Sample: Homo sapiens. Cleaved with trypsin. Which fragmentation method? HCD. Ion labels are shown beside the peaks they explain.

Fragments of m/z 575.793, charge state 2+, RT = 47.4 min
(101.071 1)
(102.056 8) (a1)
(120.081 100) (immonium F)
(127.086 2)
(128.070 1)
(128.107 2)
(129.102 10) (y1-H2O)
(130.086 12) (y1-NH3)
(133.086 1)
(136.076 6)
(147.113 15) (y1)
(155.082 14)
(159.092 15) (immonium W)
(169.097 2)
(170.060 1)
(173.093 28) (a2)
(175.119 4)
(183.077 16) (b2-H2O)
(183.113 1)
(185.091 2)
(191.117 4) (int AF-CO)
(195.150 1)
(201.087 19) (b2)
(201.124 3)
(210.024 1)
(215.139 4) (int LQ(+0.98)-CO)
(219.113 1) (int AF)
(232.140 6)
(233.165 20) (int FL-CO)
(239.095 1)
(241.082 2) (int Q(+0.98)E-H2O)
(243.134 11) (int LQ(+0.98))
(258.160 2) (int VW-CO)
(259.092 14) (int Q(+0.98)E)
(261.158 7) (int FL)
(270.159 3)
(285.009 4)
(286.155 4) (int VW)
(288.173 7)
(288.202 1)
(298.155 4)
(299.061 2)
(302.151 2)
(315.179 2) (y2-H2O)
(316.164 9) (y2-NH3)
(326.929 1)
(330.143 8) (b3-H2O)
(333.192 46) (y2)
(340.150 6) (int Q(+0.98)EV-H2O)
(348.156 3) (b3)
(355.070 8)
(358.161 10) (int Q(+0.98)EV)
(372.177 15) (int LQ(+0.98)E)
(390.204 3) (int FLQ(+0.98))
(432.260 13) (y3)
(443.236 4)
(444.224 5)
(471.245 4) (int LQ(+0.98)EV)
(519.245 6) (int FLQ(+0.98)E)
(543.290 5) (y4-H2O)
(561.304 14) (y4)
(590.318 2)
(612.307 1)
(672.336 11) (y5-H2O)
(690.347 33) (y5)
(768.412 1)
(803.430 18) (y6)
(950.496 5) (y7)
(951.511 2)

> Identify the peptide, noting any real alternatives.
1) EAFLQ(+0.98)EVWK (99%)

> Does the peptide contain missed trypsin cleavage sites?
No.

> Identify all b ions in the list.
b2 and b3.

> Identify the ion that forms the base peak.
m/z 120.081 is labelled immonium F, which refers to the immonium ion of phenylalanine.